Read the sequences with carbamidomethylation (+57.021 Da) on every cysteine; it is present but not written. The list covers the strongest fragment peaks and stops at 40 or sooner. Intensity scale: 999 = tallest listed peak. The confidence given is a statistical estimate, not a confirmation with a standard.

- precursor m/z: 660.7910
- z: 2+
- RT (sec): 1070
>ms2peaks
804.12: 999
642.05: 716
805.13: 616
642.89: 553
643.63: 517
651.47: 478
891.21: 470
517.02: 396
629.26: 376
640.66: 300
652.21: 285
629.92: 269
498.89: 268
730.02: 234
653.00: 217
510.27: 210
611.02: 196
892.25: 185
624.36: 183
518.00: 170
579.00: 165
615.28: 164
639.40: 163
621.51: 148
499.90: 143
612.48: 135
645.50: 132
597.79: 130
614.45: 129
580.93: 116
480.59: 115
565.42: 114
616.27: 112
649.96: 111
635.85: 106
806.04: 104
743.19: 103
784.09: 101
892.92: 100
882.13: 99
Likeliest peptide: DGEQSPGASM[Oxidation]TPK
Conf.: near certain, 99%
Modifications: oxidation on M10
Formula: C52H85N15O23S
Calculated mass: 1319.5663 Da
Precursor error: +0.8 ppm
Share of listed intensity explained: 40%
Bonds covered: 5 of 12
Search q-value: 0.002
Residues whose order the peaks leave open: D1-E3, P6-G7, S9-K13
Assigned peaks:
b5-18	498.89
y10(2+)	510.27
b5	517.02
b5+i	518.00
y5	579.00
y6	649.96
parent-18(2+)	651.47
y8	804.12
y8+i	805.13
y9	891.21
y9+i	892.25

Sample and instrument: Untargeted LC-MS runs of samples labelled Opuntia (prickly pear cactus), in two groups coded E and EndoR that were acquired on different occasions. The digest was prepared with trypsin. The technique used to fragment the peptides was CID. Expect fragment mass errors of up to 0.5 m/z.